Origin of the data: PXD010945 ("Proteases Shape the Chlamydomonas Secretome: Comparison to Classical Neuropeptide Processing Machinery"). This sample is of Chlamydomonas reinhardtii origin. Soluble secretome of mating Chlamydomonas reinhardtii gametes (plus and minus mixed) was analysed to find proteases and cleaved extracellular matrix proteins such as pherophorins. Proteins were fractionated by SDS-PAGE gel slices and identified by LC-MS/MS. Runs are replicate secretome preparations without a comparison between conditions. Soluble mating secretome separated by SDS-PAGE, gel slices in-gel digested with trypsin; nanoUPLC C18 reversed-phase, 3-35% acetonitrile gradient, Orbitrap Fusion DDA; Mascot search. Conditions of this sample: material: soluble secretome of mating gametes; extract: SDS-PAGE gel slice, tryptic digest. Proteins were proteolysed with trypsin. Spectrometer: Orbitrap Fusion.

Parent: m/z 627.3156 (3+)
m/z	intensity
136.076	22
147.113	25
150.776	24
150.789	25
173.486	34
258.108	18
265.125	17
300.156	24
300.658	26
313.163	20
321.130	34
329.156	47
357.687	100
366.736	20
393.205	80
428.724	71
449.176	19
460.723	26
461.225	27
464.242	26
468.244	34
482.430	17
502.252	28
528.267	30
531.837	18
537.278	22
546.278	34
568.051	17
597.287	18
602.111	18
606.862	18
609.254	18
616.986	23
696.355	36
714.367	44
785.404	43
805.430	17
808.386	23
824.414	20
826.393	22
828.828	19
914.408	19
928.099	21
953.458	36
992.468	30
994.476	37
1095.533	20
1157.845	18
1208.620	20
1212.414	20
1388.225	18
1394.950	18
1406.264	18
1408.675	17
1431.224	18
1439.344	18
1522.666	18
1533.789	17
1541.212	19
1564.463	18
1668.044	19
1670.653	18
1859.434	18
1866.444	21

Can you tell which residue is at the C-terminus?
Lysine, written K.

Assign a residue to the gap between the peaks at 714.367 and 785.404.
Gap of 71.037 observed, consistent with residue mass 71.037 for alanine (A).

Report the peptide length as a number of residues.
18 residues long.

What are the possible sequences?
HHGLTPAAAAEQVESYAK
Estimated probability: 99%

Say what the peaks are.
136.076 Imm-Y, 147.113 y1, 313.163 b6-H2O(2+), 357.687 b7(2+), 393.205 b8(2+), 428.724 b9(2+), 464.242 b10(2+), 468.244 y4, 528.267 b5-H2O, 546.278 b5, 597.287 y5, 696.355 y6, 714.367 b7, 785.404 b8, 824.414 y7, 953.458 y8, 1095.533 y10